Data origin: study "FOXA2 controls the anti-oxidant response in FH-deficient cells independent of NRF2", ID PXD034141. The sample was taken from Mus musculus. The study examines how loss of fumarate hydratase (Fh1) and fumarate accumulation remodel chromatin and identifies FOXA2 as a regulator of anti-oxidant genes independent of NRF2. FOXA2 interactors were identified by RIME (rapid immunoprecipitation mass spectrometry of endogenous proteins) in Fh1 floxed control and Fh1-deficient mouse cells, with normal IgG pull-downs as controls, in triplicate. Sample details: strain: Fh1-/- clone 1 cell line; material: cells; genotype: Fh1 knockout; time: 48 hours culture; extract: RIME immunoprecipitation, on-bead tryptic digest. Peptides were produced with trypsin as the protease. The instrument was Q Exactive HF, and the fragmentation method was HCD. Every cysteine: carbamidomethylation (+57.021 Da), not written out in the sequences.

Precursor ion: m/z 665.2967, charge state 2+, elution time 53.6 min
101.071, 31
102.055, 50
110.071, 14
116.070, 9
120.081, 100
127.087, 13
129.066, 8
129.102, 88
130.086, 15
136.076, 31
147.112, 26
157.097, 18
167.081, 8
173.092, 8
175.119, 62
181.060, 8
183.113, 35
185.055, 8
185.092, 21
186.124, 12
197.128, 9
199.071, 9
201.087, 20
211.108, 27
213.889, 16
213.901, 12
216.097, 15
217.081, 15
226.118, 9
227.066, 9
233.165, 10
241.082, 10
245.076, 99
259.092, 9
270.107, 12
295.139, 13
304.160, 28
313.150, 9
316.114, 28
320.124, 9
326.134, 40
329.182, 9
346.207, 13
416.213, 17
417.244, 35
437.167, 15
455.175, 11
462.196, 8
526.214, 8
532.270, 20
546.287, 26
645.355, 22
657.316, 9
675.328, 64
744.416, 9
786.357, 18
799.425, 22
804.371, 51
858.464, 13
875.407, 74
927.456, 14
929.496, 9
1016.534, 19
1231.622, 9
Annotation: immonium Q (101.071); immonium E (102.055); y(1) (175.119); a(2) (183.113); b(2) (211.108); y(2) (304.160); int. DEA (316.114); b(3) (326.134); y(3) (417.244); b(4)-H2O (437.167); b(4) (455.175); b(5) (526.214); y(4) (546.287); y(5)-H2O (657.316); y(5) (675.328); y(6)-H2O (786.357); y(6) (804.371); y(7) (875.407)
Likeliest peptide: [Gln->pyro-Glu]-QVDEAEEEIER
Estimated confidence: very high
Bond coverage: 9 of 10; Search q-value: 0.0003; Source protein: Cingulin (Cgn, P59242); Protein positions: 1101-1111; Order not shown by the fragments: Q1-V2